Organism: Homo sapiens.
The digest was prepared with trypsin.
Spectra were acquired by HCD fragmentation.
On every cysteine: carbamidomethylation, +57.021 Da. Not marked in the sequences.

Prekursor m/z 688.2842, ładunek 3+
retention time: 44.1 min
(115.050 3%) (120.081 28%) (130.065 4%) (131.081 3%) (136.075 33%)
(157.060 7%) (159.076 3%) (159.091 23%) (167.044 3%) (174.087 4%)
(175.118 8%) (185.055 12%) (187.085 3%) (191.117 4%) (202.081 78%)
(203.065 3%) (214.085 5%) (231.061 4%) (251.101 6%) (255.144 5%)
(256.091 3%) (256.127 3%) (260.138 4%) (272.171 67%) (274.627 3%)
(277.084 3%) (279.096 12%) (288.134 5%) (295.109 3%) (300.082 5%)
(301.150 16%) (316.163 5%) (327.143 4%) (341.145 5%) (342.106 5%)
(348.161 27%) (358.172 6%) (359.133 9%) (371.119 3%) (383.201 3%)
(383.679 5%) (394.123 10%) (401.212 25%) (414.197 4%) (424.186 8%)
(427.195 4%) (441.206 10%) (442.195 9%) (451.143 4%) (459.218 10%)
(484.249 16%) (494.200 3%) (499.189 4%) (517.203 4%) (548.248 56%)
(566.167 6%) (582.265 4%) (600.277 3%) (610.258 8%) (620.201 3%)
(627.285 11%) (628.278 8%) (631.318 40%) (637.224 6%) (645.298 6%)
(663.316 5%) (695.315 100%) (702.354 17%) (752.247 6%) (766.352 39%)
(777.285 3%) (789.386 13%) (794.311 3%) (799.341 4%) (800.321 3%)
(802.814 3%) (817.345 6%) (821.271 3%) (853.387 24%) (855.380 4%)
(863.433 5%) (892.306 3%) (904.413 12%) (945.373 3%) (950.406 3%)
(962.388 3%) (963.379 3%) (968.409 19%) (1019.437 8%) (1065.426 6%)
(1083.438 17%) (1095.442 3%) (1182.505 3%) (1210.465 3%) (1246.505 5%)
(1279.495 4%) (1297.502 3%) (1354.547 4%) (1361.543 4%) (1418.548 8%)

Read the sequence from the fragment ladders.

The precursor ion at m/z 688.2842 carries charge 3+, so its neutral mass is 2061.831 Da.

y series from the C-terminal end, starting value H2O + H+ (19.018):
y1 175.118: +156.100 = R
y2 272.171: +97.053 = P
y3 401.212: +129.041 = E
y4 548.248: +147.036 = M(+15.99)
y5 695.315: +147.067 = F
y6 766.352: +71.037 = A
y7 853.387: +87.035 = S
y8 968.409: +115.022 = D
y9 1083.438: +115.029 = D
y10 1246.505: +163.067 = Y
y12 1418.548: +172.043 = a gap that may be D + G (this step gives no order)
From the final y ion to the full peptide (MH+): 644.29 = an unassigned stretch

b series, reading in from the N-terminus, initial value a proton (1.007):
b2 202.081: +201.074 = a gap that may be N + S (this step gives no order)
b3 301.150: +99.069 = V
b4 358.172: +57.022 = G
b5 459.218: +101.046 = T
b6 645.298: +186.080 = W
b8 817.345: +172.047 = a gap that may be D + G (this step gives no order)
b10 1095.442: +278.097 = a gap that may be D + Y, or F + M (this step gives no order)
b11 1210.465: +115.023 = D
b12 1297.502: +87.037 = S

Together the steps give <201.074>VGTW<172.047>YDDSAFM(+15.99)EPR, with each open stretch written as its mass.

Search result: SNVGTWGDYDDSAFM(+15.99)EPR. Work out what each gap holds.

SN accounts for the 201.074 gap (calc. 201.075).
GD accounts for the 172.047 gap (calc. 172.048).
The whole peptide comes to 2061.837 Da, against 2061.831 measured.

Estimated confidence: 0.99
Assignments:
175.118: y1
272.171: y2
401.212: y3
548.248: y4
274.627: y4^2
695.315: y5
348.161: y5^2
766.352: y6
383.679: y6^2
853.387: y7
427.195: y7^2
968.409: y8
1083.438: y9
1246.505: y10
1418.548: y12
802.814: y13^2
202.081: b2
301.150: b3
358.172: b4
459.218: b5
645.298: b6
817.345: b8
1095.442: b10
1210.465: b11
1297.502: b12
255.144: y2-NH3
383.201: y3-H2O
484.249: y4-CH4SO
631.318: y5-CH4SO
316.163: y5-CH4SO^2
702.354: y6-CH4SO
789.386: y7-CH4SO
904.413: y8-CH4SO
950.406: y8-H2O
1019.437: y9-CH4SO
1065.426: y9-H2O
1182.505: y10-CH4SO
1354.547: y12-CH4SO
794.311: y13-NH3^2
185.055: b2-NH3
341.145: b4-NH3
441.206: b5-H2O
442.195: b5-NH3
627.285: b6-H2O
799.341: b8-H2O
800.321: b8-NH3
963.379: b9-NH3
174.087: a2
131.081: internal GT-CO
159.076: internal GT
203.065: internal DS
231.061: internal DD
251.101: internal DY-CO
260.138: internal TW-CO
277.084: internal M(+15.99)E
279.096: internal DY
288.134: internal TW
295.109: internal FM(+15.99)
359.133: internal WGD
394.123: internal DYD
451.143: internal GDYD
120.081: imm. F
136.075: imm. Y
159.091: imm. W